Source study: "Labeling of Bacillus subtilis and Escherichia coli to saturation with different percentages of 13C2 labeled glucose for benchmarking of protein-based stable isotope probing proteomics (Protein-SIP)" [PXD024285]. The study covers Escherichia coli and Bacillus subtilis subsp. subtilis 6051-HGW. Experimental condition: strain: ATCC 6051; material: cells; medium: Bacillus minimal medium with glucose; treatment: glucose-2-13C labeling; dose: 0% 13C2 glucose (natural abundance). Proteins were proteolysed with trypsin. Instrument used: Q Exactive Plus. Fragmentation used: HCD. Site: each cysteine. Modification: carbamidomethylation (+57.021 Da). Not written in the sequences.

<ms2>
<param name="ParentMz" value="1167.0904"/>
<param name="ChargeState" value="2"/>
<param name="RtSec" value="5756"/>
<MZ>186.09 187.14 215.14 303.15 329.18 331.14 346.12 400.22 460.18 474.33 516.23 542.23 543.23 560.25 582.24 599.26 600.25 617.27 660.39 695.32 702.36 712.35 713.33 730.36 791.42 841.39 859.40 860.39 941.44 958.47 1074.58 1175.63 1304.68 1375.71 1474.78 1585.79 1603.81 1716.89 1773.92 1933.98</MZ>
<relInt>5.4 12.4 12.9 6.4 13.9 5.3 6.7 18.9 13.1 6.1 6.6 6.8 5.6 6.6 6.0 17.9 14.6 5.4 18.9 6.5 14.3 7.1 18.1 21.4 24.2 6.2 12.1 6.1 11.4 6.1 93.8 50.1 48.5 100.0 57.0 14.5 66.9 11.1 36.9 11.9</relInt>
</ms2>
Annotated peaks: y4 (474.33) | y6 (660.39) | y7 (791.42) | y10 (1074.58) | y11 (1175.63) | y12 (1304.68) | y13 (1375.71) | y14 (1474.78) | y15 (1603.81) | y16 (1716.89) | y17 (1773.92) | y18 (1933.98) | b2 (215.14) | b3 (329.18) | b4 (400.22) | b5 (560.25) | b6 (617.27) | b7 (730.36) | b8 (859.40) | b9 (958.47) | y15-H2O (1585.79) | b5-H2O (542.23) | b5-NH3 (543.23) | b6-H2O (599.26) | b6-NH3 (600.25) | b7-H2O (712.35) | b7-NH3 (713.33) | b8-H2O (841.39) | b9-NH3 (941.44) | a2 (187.14) | a7 (702.36) | int NA (186.09) | int CGI (331.14) | int NAC (346.12) | int CGIE (460.18)
Match: TLNACGIEVAETPSVMGETLIK (0.99)
Mods: only the fixed ones; Molecular formula: C99H169N25O35S2; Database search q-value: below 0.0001; Source protein: Succinate--CoA ligase [ADP-forming] subunit alpha (sucD, P80865); Neutral mass: 2332.166 Da; Residues the ladder does not order: T1-L2, P13-V15, G17-E18, T19-K22